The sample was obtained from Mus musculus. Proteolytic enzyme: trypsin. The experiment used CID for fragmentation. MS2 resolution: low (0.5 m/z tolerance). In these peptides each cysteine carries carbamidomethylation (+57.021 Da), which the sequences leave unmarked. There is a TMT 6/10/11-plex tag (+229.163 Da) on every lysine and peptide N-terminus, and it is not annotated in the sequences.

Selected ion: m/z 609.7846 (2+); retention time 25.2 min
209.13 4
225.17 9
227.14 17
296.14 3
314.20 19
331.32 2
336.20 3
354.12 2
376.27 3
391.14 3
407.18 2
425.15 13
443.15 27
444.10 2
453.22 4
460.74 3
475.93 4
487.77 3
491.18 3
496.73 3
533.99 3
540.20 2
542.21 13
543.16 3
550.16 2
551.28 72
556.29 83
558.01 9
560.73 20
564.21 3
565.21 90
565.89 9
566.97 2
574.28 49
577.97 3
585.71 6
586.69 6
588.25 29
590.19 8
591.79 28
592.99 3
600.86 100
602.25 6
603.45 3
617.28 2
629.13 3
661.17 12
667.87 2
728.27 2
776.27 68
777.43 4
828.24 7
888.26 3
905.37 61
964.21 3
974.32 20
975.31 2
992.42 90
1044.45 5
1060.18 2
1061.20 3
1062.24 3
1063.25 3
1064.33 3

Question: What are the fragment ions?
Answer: 227.14 y2 +HA; 314.20 y3 +S; 443.15 y4 +E; 558.01 y5 +D; 629.13 y6 +A; 728.27 y7 +V; 888.26 y8 +C; 331.32 b1 +T; 491.18 b2 +C; 590.19 b3 +V; 661.17 b4 +A; 776.27 b5 +D; 905.37 b6 +E; 992.42 b7 +S; 565.21 b8²⁺ +H; 209.13 y2-H2O; 296.14 y3-H2O; 425.15 y4-H2O; 540.20 y5-H2O; 974.32 b7-H2O; 600.86 p-H2O²⁺; 444.10 y4 isotope; 777.43 b5 isotope; 975.31 b7-H2O isotope

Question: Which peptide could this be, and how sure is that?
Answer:
- TCVADESHA 0.99

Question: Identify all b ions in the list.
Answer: b1, b2, b3, b4, b5, b6, b7 and b8.